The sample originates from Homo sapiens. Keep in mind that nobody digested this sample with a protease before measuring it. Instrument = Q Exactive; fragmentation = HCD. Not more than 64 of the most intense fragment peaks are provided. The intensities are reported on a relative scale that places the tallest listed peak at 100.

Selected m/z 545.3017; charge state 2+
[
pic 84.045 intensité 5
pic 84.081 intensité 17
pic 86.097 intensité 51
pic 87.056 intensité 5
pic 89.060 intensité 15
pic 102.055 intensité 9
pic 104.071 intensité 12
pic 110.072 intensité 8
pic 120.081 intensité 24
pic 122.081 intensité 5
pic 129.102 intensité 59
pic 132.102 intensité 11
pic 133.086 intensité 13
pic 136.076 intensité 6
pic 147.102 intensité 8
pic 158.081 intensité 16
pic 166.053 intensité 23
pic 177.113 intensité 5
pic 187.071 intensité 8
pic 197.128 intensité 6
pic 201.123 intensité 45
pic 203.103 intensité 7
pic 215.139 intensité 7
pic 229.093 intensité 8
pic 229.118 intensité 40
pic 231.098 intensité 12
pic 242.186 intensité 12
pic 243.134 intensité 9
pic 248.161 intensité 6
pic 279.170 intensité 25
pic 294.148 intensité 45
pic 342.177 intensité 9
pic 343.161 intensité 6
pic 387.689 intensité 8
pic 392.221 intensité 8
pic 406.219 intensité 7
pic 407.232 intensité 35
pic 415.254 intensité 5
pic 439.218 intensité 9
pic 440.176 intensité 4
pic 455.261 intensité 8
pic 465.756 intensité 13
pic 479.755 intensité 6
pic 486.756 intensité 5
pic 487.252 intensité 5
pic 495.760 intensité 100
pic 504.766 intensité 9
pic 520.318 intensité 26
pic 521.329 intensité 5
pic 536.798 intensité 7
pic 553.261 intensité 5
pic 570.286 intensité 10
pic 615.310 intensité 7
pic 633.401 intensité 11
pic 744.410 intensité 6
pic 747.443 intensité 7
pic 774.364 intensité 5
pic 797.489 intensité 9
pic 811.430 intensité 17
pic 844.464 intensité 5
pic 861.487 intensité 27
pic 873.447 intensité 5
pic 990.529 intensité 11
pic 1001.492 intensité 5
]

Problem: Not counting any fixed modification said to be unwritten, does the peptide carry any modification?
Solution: Affirmative: oxidation on M9.

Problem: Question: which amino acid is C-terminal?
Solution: M, methionine.

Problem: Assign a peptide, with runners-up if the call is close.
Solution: VENNLILKM[+15.9949]
Certainty: confident

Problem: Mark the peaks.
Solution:
ion	m/z
imm. E-H2O	84.045
imm. K-NH3	84.081
imm. L/I	86.097
imm. N	87.056
imm. E	102.055
y1	166.053
a2	201.123
internal-NN	229.093
b2	229.118
internal-LK	242.186
y2	294.148
internal-NNL	342.177
b3	343.161
y3	407.232
b4-NH3	440.176
internal-NNLI	455.261
y8-NH3 2+	487.252
y4	520.318
b5-NH3	553.261
b5	570.286
y5	633.401
y6	747.443
y7-CH4SO	797.489
y7-NH3	844.464
y7	861.487
y8	990.529

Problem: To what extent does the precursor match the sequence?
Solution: Error in ppm: -1.0 (calculated m/z 545.3023).

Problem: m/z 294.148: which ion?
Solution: Ion y2 is the peak at m/z 294.148: the last 2 residues (KM), charge 1+.

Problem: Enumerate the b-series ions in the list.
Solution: b2, b3 and b5.

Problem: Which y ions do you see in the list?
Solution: y1, y2, y3, y4, y5, y6, y7 and y8.